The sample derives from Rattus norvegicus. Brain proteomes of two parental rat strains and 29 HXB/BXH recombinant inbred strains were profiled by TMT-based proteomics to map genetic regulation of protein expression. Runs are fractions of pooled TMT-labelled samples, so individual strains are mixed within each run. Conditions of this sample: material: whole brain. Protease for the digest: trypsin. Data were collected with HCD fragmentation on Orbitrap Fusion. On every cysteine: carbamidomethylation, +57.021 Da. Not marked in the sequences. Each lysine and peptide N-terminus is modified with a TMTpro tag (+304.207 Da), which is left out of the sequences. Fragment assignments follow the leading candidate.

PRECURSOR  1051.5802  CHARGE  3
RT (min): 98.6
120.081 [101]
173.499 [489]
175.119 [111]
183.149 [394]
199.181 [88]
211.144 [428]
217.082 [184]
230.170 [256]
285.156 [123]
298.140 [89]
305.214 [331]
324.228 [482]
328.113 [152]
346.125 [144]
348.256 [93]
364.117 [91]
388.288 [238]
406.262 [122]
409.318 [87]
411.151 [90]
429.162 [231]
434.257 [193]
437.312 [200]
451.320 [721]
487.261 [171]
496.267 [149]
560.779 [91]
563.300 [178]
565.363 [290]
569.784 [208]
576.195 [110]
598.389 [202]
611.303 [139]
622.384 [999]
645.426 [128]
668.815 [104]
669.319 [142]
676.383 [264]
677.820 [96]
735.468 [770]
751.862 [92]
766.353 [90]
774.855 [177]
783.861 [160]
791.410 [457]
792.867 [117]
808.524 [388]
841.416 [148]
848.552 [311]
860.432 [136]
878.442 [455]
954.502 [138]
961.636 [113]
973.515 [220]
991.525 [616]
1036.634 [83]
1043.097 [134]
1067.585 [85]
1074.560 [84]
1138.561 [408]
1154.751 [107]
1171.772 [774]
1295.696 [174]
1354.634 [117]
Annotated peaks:
m/z 451.320: y1+ +K
m/z 565.363: y2+ +N
m/z 622.384: y3+ +G
m/z 735.468: y4+ +L
m/z 848.552: y5+ +I
m/z 961.636: y6+ +L
m/z 1171.772: y8+ +PI
m/z 434.257: b1+ +E
m/z 563.300: b2+ +E
m/z 676.383: b3+ +L
m/z 791.410: b4+ +D
m/z 878.442: b5+ +S
m/z 991.525: b6+ +L
m/z 1138.561: b7+ +M(+15.99)
m/z 1354.634: b9+ +TD
m/z 1154.751: y8-NH3+
m/z 860.432: b5-H2O+
m/z 973.515: b6-H2O+
m/z 1074.560: b7-CH4SO+
m/z 406.262: a1+
m/z 183.149: internal PI-CO
m/z 211.144: internal PI
m/z 217.082: internal TD
m/z 285.156: internal ANV
m/z 324.228: internal PIL
m/z 328.113: internal TDE-H2O
m/z 346.125: internal TDE
m/z 364.117: internal M(+15.99)TD
m/z 437.312: internal PILI
m/z 305.214: tag ion
Assignment: EELDSLM(+15.99)TDETIANVPILILGNK
ID confidence: near certain, 99%
PTMs: oxidation on M7; Formula: C126[13C]14H236N28[15N]4O46S; Precursor error: +0.1 ppm; Protein match: Small COPII coat GTPase SAR1B (Sar1b, Q5HZY2); Residues: 113-135; Organism: Rattus norvegicus; Residues the ladder does not order: T8-D9, E10-V15, P16-I17
Probably mixed in: TFCQLILDPIFK, charge 2, m/z 1052.11; its peaks: y2+ 598.389, y4+ 808.524, b4+ 841.416, b5+ 954.502, y6+ 1036.634, b6+ 1067.585, b8+ 1295.696